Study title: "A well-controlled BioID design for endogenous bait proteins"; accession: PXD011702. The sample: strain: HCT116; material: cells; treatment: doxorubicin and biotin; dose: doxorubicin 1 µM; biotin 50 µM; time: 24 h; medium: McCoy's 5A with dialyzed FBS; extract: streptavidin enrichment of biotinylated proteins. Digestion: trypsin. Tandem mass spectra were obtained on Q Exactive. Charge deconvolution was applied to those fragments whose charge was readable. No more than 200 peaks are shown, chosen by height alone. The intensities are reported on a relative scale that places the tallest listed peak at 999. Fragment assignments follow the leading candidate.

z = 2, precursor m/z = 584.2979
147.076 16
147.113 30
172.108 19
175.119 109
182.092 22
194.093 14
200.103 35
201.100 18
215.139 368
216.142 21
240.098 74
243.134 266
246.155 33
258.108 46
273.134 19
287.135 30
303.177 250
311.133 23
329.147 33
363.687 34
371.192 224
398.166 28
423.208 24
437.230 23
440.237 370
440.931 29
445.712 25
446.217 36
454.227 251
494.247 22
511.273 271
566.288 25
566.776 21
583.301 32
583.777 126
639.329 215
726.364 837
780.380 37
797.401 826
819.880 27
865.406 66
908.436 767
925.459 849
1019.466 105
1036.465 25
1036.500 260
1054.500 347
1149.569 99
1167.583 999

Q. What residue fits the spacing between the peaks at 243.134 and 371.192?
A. A difference of 128.058 is observed; it matches glutamine (Q), residue mass 128.059.

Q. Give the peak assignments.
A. 1167.583: precursor | 925.459: y9 | 726.364: y7 | 797.401: y8 | 908.436: y9-NH3 | 440.237: y4 | 215.139: a2 | 1054.500: y10 | 511.273: y5 | 243.134: b2 | 1036.500: y10-H2O | 454.227: y9-H2O^2 | 303.177: y3 | 371.192: b3 | 639.329: y6 | 175.119: y1 | 240.098: internal EQ-H2O | 258.108: internal EQ | 780.380: y8-NH3 | 200.103: internal QA | 363.687: y7^2 | 246.155: y2 | 329.147: internal EQA | 287.135: internal QAS | 423.208: y4-NH3 | 311.133: internal EQA-H2O | 494.247: y5-NH3 | 216.142: a2 isotope | 172.108: internal QA-CO

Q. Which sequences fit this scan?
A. LEQASQAHGAR
ID confidence: very high, 99%

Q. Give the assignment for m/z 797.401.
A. The annotation at m/z 797.401 is y8, which stands for the last 8 residues (ASQAHGAR), charge 1+.

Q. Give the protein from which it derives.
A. Nuclear mitotic apparatus protein 1 (NUMA1, Q14980), residues 485 to 495.